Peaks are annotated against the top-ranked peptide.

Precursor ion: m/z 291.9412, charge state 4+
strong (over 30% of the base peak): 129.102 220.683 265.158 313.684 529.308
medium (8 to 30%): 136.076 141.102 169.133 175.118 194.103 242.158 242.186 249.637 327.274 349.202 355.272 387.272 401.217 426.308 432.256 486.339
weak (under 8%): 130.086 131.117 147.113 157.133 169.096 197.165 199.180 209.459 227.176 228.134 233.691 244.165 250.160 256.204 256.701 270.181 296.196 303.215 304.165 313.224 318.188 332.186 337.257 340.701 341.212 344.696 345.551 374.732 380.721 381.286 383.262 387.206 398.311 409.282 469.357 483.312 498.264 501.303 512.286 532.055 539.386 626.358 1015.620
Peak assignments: y4 (529.308), y5^2 (313.684), y1-H2O (129.102), y4^2 (265.158), a3 (327.274), int(AP-CO) (141.102), int(KIIA) (426.308), b3-H2O^2 (169.133), y3 (432.256), b2 (242.186), b3 (355.272), y6^2 (349.202), int(AP) (169.096), y5 (626.358), int(II-CO) (199.180), y1 (147.113), y4-NH3 (512.286), y1-NH3 (130.086), y5^3 (209.459), b3-H2O (337.257), y2 (303.215), int(II) (227.176), b5 (539.386)
Putative peptide: IKIIAPPERK
ID confidence: confident
Modifications: none
Calculated mass: 1163.7390 Da
Cleavages seen: 8 of 9
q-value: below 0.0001
Residues whose order the peaks leave open: I1-K2

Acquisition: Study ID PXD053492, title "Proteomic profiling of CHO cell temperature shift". This sample is of Cricetulus griseus origin. Conditions of this sample: strain: CHO-K1 (monoclonal antibody producing); material: cells; medium: SFM-II; treatment: temperature shift to 31 °C. Digestion: trypsin. Note that the data were acquired on Orbitrap Eclipse with HCD fragmentation.